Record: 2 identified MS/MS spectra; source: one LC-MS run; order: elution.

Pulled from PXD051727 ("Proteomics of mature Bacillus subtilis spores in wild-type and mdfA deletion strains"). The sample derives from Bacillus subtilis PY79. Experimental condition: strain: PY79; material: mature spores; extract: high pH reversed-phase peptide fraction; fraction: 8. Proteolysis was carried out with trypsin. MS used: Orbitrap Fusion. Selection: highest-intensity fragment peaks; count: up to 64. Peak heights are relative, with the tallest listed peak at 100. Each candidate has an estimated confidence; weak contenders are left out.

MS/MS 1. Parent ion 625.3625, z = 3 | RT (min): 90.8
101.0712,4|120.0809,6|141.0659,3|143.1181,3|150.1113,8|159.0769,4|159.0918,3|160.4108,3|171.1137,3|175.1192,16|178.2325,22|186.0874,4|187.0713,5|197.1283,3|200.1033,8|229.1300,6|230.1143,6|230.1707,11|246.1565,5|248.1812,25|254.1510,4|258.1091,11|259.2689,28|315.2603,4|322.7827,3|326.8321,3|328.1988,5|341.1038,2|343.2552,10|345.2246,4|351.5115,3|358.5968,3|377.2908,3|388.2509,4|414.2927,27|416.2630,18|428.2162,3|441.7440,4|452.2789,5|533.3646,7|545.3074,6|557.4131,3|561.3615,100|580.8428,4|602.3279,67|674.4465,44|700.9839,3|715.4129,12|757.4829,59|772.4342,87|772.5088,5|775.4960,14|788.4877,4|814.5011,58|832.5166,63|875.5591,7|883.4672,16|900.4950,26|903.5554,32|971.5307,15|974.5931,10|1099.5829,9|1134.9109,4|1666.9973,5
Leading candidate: [+229.1629]-IAFITGAAQGIGEAVAR (99%)
Mods: a TMT 6/10/11-plex tag on the N-terminus
Molecular formula: C81[13C]4H141N22[15N]O24
Calculated monoisotopic mass: 1873.0624 Da
Precursor error: +1.7 ppm
Share of listed intensity explained: 84%
Peaks accounted for:
  561.3615 b3
  772.4342 y8
  602.3279 y6
  832.5166 b6
  757.4829 b5-H2O
  814.5011 b6-H2O
  674.4465 b4
  903.5554 b7
  414.2927 b2
  900.4950 y9
  416.2630 y4
  883.4672 y9-NH3
  175.1192 y1
  971.5307 y10
  775.4960 b5
  715.4129 y7
  230.1707 intact tag
  258.1091 int. GEA
  974.5931 b8
  343.2552 b1
  1099.5829 y12
  200.1033 int. AQ
  533.3646 a3
  875.5591 a7
  545.3074 y5
  229.1300 y2-NH3
  120.0809 immonium F
  230.1143 int. TGA
  187.0713 int. GE
  246.1565 y2
  328.1988 y3-NH3
  186.0874 int. QG
  159.0769 int. TG
  315.2603 a1
  101.0712 immonium Q
  345.2246 y3
  441.7440 y9-H2O^2
  141.0659 int. TG-H2O
  143.1181 int. GI-CO
  171.1137 int. GI

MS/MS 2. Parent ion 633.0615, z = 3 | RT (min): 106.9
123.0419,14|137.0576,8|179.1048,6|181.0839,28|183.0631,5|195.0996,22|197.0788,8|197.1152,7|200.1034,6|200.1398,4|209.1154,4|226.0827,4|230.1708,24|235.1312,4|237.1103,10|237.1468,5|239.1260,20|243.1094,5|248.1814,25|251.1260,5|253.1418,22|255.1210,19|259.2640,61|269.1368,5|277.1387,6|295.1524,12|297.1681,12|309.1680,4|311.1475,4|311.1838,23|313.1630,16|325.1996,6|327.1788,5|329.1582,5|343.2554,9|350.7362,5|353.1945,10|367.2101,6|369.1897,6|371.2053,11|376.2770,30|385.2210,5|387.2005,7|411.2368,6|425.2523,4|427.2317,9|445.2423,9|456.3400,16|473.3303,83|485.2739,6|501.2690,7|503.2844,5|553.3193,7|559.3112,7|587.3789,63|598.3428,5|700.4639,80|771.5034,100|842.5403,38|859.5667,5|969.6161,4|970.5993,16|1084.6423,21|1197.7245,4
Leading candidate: [+229.1629]-ILMLAAQNILNPK[+229.1629] (99%)
Mods: a TMT 6/10/11-plex tag on the N-terminus and a TMT 6/10/11-plex tag on K13
Molecular formula: C81[13C]8H155N19[15N]2O21S
Calculated monoisotopic mass: 1896.1636 Da
Precursor error: -0.5 ppm
Share of listed intensity explained: 51%
Peaks accounted for:
  771.5034 b5
  473.3303 y2
  700.4639 b4
  587.3789 b3
  842.5403 b6
  376.2770 y1
  230.1708 intact tag
  1084.6423 b8
  970.5993 b7
  456.3400 b2
  343.2554 b1
  427.2317 int. AQNI
  200.1034 int. AQ
  243.1094 int. QN
  350.7362 y4^2
  1197.7245 b9